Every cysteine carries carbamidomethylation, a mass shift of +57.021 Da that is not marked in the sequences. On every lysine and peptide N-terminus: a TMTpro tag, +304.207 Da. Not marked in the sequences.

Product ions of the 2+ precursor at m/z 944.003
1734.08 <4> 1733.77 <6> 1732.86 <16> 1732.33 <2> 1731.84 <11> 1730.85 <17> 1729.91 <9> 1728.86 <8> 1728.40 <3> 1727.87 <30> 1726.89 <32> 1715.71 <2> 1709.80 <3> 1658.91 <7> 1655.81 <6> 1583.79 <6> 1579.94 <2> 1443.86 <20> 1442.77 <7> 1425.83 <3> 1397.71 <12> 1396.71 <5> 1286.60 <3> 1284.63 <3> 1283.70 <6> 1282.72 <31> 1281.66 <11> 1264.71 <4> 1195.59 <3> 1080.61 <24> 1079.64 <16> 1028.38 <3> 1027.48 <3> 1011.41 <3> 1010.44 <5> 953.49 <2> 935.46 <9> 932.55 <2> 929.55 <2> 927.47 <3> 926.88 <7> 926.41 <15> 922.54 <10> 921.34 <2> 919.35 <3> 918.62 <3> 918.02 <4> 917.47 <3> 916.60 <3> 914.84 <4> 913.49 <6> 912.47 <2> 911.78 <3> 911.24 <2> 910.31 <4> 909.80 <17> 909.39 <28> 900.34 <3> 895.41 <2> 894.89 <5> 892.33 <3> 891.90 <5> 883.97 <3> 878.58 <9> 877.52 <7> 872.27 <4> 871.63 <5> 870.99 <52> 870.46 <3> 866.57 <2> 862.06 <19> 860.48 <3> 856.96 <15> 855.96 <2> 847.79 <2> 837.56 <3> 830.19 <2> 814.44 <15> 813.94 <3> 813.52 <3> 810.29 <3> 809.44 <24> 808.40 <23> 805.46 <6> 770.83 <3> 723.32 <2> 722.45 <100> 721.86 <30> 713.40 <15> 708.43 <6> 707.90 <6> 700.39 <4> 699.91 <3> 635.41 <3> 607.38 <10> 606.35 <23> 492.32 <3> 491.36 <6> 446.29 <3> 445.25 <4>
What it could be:
#1 WDSDTTKPSLE, probability 99%
Protein match: Phytase-like domain-containing protein (KY5_0552, A0A291Q1F8)
Location: 362-372
Organism: Streptomyces formicae
Specificity: one end was not made by the enzyme
Order not shown by the fragments: S3-D4, P8-E11
Labelled peaks:
| m/z | ion |
|---|---|
| 721.86 | b7^2 |
| 909.39 | b5 |
| 808.40 | b4 |
| 606.35 | b2 |
| 1079.64 | y7 |
| 1281.66 | y9 |
| 607.38 | b2+i |
| 1442.77 | b7 |
| 877.52 | y5 |
| 491.36 | b1 |
| 1010.44 | b6 |
| 1396.71 | y10 |
| 445.25 | y4 |
| 1264.71 | y9-NH3 |
| 1011.41 | b6+i |
| 860.48 | y5-NH3 |
| 1425.83 | b7-NH3 |

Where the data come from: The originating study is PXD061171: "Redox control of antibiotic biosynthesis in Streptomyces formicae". The sample derives from Streptomyces formicae. The sample: material: whole-cell biomass; medium: SFM agar; time: 5 days growth. The proteins were cleaved with trypsin. How were the spectra acquired? On Orbitrap Eclipse, using CID. Fragments were measured at unit resolution, so match them within 0.5 m/z.